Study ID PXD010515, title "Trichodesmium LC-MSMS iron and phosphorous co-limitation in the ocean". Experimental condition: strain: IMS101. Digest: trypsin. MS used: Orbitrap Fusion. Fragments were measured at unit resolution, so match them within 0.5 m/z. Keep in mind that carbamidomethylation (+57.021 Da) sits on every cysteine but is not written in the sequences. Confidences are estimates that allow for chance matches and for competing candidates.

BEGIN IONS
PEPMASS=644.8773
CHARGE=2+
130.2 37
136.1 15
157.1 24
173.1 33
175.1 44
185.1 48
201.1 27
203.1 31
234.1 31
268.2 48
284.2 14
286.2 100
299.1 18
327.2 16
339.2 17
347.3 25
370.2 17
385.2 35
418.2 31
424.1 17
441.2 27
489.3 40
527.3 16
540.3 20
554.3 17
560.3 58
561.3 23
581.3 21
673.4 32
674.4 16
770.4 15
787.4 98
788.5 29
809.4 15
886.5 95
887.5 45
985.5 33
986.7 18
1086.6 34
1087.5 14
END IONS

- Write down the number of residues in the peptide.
  Length: 13 residues.

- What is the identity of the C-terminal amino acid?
  Lysine, symbol K.

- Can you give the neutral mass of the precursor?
  The value is 1287.740 Da, the product of (m/z − 1.00728) and 2.

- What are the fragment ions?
  175.1: a2 | 185.1: b2-H2O | 203.1: b2 | 234.1: y2 | 286.2: b3-H2O | 347.3: y3 | 385.2: b4-H2O | 418.2: y4 | 489.3: y5 | 560.3: y6 | 561.3: y6 isotope | 673.4: y7 | 674.4: y7 isotope | 770.4: y8-NH3 | 787.4: y8 | 788.5: y8 isotope | 886.5: y9 | 887.5: y9 isotope | 985.5: y10 | 986.7: y10 isotope | 1086.6: y11 | 1087.5: y11 isotope

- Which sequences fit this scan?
  1) TTTVVNLAAALSK (confidence 99%)

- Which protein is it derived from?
  Cobyrinic acid a,c-diamide synthase (Tery_0143, Q11A36), residues 210 to 222.

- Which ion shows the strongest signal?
  m/z 286.2 is labelled b3-H2O, which refers to the first 3 residues (TTT), charge 1+ after loss of water.